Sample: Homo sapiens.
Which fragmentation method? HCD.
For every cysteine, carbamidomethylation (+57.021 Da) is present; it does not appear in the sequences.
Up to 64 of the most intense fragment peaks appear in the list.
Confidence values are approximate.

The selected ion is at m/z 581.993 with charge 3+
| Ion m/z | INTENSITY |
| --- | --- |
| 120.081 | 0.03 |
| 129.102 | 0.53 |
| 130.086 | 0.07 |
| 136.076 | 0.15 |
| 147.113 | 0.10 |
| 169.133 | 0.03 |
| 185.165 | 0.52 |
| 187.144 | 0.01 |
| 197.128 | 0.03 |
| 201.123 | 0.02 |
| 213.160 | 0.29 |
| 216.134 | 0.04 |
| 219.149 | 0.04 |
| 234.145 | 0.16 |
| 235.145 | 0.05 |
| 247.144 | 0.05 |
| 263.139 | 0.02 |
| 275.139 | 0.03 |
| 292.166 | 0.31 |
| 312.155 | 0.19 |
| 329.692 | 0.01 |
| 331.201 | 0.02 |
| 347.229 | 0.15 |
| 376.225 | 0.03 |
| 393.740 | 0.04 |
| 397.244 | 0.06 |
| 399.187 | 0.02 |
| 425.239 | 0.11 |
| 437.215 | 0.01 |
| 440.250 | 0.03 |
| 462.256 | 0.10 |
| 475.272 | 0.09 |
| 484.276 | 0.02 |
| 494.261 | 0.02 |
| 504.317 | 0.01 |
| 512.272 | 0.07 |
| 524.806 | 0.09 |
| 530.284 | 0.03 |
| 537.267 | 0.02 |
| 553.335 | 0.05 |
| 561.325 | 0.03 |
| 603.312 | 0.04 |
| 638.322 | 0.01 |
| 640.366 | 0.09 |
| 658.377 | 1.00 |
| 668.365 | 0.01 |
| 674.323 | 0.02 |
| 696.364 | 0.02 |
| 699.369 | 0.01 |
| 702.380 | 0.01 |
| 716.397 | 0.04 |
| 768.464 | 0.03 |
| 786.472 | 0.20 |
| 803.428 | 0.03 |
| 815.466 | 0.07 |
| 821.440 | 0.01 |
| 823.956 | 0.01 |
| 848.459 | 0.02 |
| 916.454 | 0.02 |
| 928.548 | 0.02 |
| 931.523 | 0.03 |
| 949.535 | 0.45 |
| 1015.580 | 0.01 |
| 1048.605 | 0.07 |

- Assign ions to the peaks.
  147.11 [y1 +K], 234.15 [y2 +S], 347.23 [y3 +L], 462.26 [y4 +D], 561.33 [y5 +V], 658.38 [y6 +P], 329.69 [y6++], 786.47 [y7 +K], 393.74 [y7++], 949.54 [y8 +Y], 475.27 [y8++], 1048.61 [y9 +V], 524.81 [y9++], 823.96 [y16++], 696.36 [b8], 699.37 [b14++], 129.10 [y1-H2O], 130.09 [y1-NH3], 216.13 [y2-H2O], 640.37 [y6-H2O], 768.46 [y7-H2O], 931.52 [y8-H2O], 437.22 [b6-H2O], 169.13 [int PV-CO], 185.17 [int IV-CO], 197.13 [int PV], 201.12 [int LS], 213.16 [int IV], 235.15 [int VY-CO], 263.14 [int VY], 292.17 [int YK], 312.16 [int PVD], 376.23 [int IVY], 425.24 [int PVDL], 440.25 [int KPVD], 504.32 [int IVYK], 512.27 [int PVDLS], 136.08 [immonium Y]

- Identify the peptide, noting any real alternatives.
  PGGGSVQIVYKPVDLSK
P(correct): 99%

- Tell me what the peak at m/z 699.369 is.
  Identity of m/z 699.369: b14++ - the first 14 residues (PGGGSVQIVYKPVD), charge 2+.

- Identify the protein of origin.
  Microtubule-associated protein tau (MAPT, P10636), residues 618 to 634.

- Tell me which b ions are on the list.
  b8 and b14.

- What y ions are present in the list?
  y1, y2, y3, y4, y5, y6, y7, y8, y9 and y16.